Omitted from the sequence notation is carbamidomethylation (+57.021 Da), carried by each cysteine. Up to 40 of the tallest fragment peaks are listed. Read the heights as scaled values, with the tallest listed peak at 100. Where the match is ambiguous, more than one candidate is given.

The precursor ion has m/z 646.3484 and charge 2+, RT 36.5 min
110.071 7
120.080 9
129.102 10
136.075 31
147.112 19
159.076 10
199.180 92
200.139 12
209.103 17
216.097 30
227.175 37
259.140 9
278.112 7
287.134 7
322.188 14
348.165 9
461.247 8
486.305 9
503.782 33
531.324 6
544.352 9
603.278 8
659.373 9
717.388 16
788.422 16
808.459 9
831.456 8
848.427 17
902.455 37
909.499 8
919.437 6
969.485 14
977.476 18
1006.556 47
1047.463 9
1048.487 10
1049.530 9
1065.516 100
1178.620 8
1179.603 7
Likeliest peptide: IIYNEDNGIIK (high)
Theoretical neutral mass: 1290.6820 Da
Mass error: +0.2 ppm
Cleavages seen: 7 of 10
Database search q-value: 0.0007
Residues whose order the peaks leave open: N7-I10
Labelled peaks: 129.102 -> y1-H2O | 136.075 -> immonium Y | 147.112 -> y1 | 199.180 -> a2 | 227.175 -> b2 | 278.112 -> int YN | 544.352 -> y5 | 659.373 -> y6 | 788.422 -> y7 | 902.455 -> y8 | 1048.487 -> y9-NH3 | 1065.516 -> y9 | 1178.620 -> y10

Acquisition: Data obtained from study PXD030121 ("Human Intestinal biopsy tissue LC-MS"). Source species: Homo sapiens. Protein cleavage by trypsin. MS/MS on Orbitrap Exploris 480, fragmentation by HCD.